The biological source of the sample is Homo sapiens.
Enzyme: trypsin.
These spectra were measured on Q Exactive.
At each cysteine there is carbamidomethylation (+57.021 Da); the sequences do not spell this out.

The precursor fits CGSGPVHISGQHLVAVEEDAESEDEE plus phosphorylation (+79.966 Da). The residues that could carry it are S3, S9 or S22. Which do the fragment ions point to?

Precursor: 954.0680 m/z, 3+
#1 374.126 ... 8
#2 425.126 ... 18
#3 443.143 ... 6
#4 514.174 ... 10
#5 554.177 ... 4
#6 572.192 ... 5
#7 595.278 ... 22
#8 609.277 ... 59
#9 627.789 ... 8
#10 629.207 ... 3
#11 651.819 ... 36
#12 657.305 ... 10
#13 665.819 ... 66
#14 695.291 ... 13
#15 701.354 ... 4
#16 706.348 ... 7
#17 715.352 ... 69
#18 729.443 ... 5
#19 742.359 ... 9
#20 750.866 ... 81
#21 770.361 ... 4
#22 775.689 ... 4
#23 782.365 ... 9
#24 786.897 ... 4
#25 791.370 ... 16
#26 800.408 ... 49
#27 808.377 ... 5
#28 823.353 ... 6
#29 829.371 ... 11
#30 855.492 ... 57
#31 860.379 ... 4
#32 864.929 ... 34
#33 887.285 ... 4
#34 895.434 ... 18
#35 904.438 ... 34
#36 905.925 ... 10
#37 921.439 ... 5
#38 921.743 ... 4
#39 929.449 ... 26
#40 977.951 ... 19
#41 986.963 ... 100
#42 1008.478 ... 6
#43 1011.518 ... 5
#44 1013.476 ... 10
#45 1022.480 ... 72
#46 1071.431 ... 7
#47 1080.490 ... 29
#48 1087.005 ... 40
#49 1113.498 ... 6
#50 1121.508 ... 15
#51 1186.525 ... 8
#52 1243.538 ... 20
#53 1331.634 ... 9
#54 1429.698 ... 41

Site = S22; peptide = CGSGPVHISGQHLVAVEEDAES(ph)EDEE. Modification at S22 explains b15²⁺ at 750.866, b19²⁺ at 986.963 and b20²⁺ at 1022.480; modification at S9 does not. Checked against b15²⁺ at 750.866, b19²⁺ at 986.963 and b20²⁺ at 1022.480: S22 fits, no fit for S3.

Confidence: fairly confident, 90%
Interpreted peaks: b7 695.29; b8 808.38; b11 1080.49; b12²⁺ 609.28; b13²⁺ 665.82; b14 1429.70; b14²⁺ 715.35; b15²⁺ 750.87; b16²⁺ 800.41; b17²⁺ 864.93; b18²⁺ 929.45; b19²⁺ 986.96; b20²⁺ 1022.48; b21²⁺ 1087.01; b13-NH3²⁺ 657.31; b14-H2O²⁺ 706.35; b15-NH3²⁺ 742.36; b19-H2O²⁺ 977.95; b20-H2O²⁺ 1013.48; b22-H3PO4²⁺ 1121.51; b24-H3PO4²⁺ 1243.54